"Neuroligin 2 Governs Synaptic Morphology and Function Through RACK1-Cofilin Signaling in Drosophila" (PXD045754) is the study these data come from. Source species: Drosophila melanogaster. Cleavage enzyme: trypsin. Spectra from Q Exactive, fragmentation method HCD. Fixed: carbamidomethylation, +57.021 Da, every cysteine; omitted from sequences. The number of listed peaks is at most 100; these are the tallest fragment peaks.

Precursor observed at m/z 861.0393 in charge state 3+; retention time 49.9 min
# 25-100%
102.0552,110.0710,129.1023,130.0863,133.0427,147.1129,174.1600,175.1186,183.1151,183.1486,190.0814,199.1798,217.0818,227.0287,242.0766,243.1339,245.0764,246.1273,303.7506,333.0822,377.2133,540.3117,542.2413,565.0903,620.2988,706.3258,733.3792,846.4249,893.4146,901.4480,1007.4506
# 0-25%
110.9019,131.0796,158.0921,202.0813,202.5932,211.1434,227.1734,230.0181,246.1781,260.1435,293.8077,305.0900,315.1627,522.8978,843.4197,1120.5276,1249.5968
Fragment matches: immonium E 102.0552, immonium C(cam) 133.0427, y1-NH3 158.0921, y1 175.1186, a3 305.0900, b3 333.0822, y3 377.2133, PLTDD internal 542.2413, y5 620.2988, y6 733.3792, y7 893.4146, y8 1007.4506, y9 1120.5276, y10 1249.5968
Candidate: DGCIESEPLTDDELNCLNETTR (90%)
Precursor error: +0.2 ppm
Intensity explained: 41%
Species: Drosophila melanogaster
Order taken from the database: D1-C3, I4-D12, N18-E19